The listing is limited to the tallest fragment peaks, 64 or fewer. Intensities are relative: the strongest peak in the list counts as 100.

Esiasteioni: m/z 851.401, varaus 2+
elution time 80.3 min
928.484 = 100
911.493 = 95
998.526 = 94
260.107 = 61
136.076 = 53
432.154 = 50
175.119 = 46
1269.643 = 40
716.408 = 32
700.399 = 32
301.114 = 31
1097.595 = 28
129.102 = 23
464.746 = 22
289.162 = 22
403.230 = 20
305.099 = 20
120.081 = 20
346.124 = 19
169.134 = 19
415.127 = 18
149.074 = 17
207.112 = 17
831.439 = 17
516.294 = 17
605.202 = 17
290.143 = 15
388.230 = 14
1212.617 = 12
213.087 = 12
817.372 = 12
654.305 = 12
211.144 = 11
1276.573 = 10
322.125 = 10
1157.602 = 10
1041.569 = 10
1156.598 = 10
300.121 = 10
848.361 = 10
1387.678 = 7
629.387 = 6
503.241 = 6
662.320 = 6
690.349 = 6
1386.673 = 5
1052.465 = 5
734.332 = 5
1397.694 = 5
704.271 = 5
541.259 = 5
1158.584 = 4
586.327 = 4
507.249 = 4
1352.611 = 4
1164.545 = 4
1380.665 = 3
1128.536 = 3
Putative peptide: (ac)-MMQGDVSPNPSLIDR [high]
Backbone bonds with an ion: 10 of 14
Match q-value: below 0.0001
Source protein: Transmembrane protein 209 (Tmem209, Q8BRG8)
Organism: Mus musculus
Precursor neutral mass: 1700.787 Da
Annotation:
911.493 y8
998.526 y9
432.154 internal MQGD
175.119 y1
1269.643 y12
700.399 y6
301.114 internal QGD
1097.595 y10
403.230 y3
305.099 b2
605.202 b5
290.143 y2
1212.617 y11
690.349 y13-H2O^2+
1397.694 y13
704.271 b6
1380.665 y13-NH3

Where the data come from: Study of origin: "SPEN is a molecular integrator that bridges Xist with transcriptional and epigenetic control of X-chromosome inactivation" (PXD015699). Sample organism: Mus musculus. The sample: material: nuclear extract; extract: GFP-trap immunoprecipitate. For digestion, trypsin was used. The peptide ions were fragmented by HCD; the mass spectrometer was Q Exactive HF-X.